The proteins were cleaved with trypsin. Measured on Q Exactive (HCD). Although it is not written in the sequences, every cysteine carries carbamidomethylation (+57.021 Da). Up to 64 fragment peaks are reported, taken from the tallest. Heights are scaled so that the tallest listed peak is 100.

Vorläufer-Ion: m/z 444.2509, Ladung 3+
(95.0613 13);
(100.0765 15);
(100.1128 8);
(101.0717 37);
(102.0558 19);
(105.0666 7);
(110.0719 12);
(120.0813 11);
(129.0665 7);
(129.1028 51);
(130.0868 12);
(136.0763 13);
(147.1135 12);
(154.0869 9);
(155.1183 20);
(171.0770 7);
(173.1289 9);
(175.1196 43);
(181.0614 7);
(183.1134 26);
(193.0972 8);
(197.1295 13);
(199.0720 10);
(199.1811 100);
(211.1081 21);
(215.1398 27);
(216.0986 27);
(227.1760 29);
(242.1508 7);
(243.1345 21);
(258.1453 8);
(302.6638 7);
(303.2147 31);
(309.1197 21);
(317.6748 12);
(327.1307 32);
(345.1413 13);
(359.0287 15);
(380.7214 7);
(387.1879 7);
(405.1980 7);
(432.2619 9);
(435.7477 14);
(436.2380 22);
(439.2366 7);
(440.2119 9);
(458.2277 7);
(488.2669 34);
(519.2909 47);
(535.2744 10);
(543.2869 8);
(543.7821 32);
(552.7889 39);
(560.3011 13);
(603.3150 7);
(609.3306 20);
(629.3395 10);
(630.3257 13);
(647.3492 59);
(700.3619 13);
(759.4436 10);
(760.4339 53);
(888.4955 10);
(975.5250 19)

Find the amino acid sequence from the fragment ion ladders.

Precursor neutral mass is 1329.731 Da (m/z 444.2509, charge state 3+).

y ladder, starting at 19.018 for water plus a proton, read from the C-terminus:
y1 175.1196: +156.1018 = R
y2 303.2147: +128.0951 = K
y3 432.2619: +129.0472 = possibly E
y4 519.2909: +87.0290 = S
y5 647.3492: +128.0583 = Q
y6 760.4339: +113.0847 = L/I
y7 888.4955: +128.0616 = Q
y8 975.5250: +87.0295 = S
Taking the last y ion from MH+ leaves 355.21 = residues not identified by this step

Together the steps give [355.21 Da]SQLQS[129.0472 Da]KR, with each open stretch written as its mass. L stands for leucine or isoleucine, which have the same mass.

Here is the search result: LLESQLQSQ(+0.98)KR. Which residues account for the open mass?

355.21: LLE, 355.211 by calculation
129.0472: Q(+0.98), 129.043 by calculation
The peptide's calculated mass is 1329.725 Da.

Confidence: secure
Peak identities: imm Q = 101.0717 | imm E = 102.0558 | y1 = 175.1196 | a2 = 199.1811 | int LE-CO = 215.1398 | int SQ = 216.0986 | b2 = 227.1760 | int QL = 242.1508 | int LE = 243.1345 | int Q(+0.98)K = 258.1453 | y2 = 303.2147 | int ESQ-H2O = 327.1307 | int ESQ = 345.1413 | y6++ = 380.7214 | y3 = 432.2619 | y7-H2O++ = 435.7477 | y7-NH3++ = 436.2380 | int LESQ = 458.2277 | y8++ = 488.2669 | y4 = 519.2909 | y9-H2O++ = 543.7821 | y9++ = 552.7889 | y10++ = 609.3306 | y5-H2O = 629.3395 | y5-NH3 = 630.3257 | y5 = 647.3492 | y6 = 760.4339 | y7 = 888.4955 | y8 = 975.5250